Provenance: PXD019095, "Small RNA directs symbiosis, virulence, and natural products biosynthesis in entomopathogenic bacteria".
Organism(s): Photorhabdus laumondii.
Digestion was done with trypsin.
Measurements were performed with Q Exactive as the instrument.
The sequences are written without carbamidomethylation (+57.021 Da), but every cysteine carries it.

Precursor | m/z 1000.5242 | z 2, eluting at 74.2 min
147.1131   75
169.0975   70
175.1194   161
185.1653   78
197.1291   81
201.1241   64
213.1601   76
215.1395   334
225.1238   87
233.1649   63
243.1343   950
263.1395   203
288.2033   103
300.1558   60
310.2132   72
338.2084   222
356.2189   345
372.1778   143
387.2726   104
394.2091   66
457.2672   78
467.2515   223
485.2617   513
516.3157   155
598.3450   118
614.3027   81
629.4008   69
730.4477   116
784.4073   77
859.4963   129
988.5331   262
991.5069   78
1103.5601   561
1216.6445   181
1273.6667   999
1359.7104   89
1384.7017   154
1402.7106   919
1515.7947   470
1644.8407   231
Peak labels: 175.1194 -> y1 +R | 288.2033 -> y2 +L | 387.2726 -> y3 +V | 516.3157 -> y4 +E | 629.4008 -> y5 +I | 730.4477 -> y6 +T | 859.4963 -> y7 +E | 988.5331 -> y8 +E | 1103.5601 -> y9 +D | 1216.6445 -> y10 +L | 1273.6667 -> y11 +G | 1402.7106 -> y12 +E | 1515.7947 -> y13 +I | 1644.8407 -> y14 +E | 243.1343 -> b2 +EL | 356.2189 -> b3 +L | 485.2617 -> b4 +E | 598.3450 -> b5 +I | 784.4073 -> b7 +EG | 1384.7017 -> y12-18 | 225.1238 -> b2-18 | 338.2084 -> b3-18 | 467.2515 -> b4-18 | 215.1395 -> a2 | 457.2672 -> a4 | 185.1653 -> internal VL-28 | 213.1601 -> internal VL | 300.1558 -> internal IEG | 372.1778 -> internal EIE
Leading candidate: ELLEIEGLDEETIEVLR
Confidence: almost certain, 99%
Modified residues: none; Chemical formula: C87H146N20O33; Share of listed intensity explained: 89%; Bond coverage: 15 of 16; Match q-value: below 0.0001; Taxon: Photorhabdus laumondii; Neutral mass: 1999.034 Da